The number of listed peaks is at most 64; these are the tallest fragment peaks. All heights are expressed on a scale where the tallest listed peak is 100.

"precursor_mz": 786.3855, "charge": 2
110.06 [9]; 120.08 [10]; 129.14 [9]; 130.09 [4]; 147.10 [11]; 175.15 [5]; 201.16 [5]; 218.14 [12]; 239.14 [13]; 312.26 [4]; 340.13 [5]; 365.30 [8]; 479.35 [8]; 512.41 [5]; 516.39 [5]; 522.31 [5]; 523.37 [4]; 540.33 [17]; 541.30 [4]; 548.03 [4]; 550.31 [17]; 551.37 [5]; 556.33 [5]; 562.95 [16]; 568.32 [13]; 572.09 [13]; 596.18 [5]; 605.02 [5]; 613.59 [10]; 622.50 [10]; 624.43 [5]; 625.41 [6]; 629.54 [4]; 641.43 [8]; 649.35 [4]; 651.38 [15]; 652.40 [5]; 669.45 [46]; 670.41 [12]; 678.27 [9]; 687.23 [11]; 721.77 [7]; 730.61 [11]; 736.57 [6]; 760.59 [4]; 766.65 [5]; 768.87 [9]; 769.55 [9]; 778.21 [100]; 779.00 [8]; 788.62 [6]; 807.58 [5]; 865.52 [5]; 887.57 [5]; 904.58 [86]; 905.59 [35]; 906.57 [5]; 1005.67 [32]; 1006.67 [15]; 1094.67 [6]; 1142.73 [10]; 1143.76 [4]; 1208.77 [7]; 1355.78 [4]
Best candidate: QSASDDTTHLELVR
Conf.: 60%
Next best: QALHDLELTC(cam)GASR as its M+1 isotope (prob. 20%)
The fragments do not clearly separate these candidates.
Annotation, taking the likeliest candidate:
- 110.06: imm. H
- 175.15: y(1)
- 516.39: y(4)
- 629.54: y(5)
- 687.23: b(7)-H2O
- 766.65: y(6)
- 778.21: precursor-NH3 2+

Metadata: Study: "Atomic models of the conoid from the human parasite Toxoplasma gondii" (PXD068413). This one is from Toxoplasma gondii. The digest was prepared with trypsin. Spectrometer: Orbitrap Eclipse. Low-resolution MS/MS; allow 0.5 m/z on fragment masses.